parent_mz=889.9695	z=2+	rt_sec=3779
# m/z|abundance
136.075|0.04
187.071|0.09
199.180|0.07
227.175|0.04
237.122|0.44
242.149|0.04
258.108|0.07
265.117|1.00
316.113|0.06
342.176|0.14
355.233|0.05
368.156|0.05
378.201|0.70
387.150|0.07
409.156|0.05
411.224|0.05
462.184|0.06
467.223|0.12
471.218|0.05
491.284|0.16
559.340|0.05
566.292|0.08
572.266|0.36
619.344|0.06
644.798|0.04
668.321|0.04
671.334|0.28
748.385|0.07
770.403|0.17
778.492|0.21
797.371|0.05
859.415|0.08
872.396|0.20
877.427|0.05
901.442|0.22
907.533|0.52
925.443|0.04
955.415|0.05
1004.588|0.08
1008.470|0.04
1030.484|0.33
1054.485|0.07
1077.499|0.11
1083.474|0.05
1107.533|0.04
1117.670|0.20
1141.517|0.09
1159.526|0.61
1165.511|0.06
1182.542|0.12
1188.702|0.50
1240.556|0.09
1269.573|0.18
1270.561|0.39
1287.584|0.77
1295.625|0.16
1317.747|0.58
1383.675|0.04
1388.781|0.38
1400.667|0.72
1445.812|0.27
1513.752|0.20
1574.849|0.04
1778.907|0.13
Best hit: AGPAVRLIEPLAEAGEEG (0.99)
Modified residues: none | Chemical formula: C77H127N21O27 | Theoretical neutral mass: 1777.9210 Da | Mass error: +1.9 ppm | Explained intensity: 28% | Source protein: ADAM metallopeptidase domain 8 (ADAM8, A0ABI0P7C7) | Location: 221-238 | Precursor neutral mass: 1777.924 Da
Peak identities:
mz,ion
462.18,y5
872.40,y9
778.49,b8
907.53,b9
1004.59,b10
1117.67,b11
559.34,b11++
1188.70,b12
1317.75,b13
1388.78,b14
1445.81,b15
1574.85,b16
187.07,y2-H2O
316.11,y3-H2O
258.11,int(EAG)
387.15,int(EAGE)
411.22,int(EPLA)
Apparently also in the isolation window: TYIIQEEMVVTEHVS/2 at m/z 889.44, with b2 265.12, y3 342.18, b3 378.20, y4 471.22, b4 491.28, y5 572.27, b5 619.34, y6 671.33, b6 748.39, y7 770.40, b7 877.43, y8 901.44, b8 1008.47, y9 1030.48, b9 1107.53, y10 1159.53, y11 1287.58, y12 1400.67, y13 1513.75

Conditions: Species of origin: Bos taurus. The analysis was done without digesting the sample with a protease.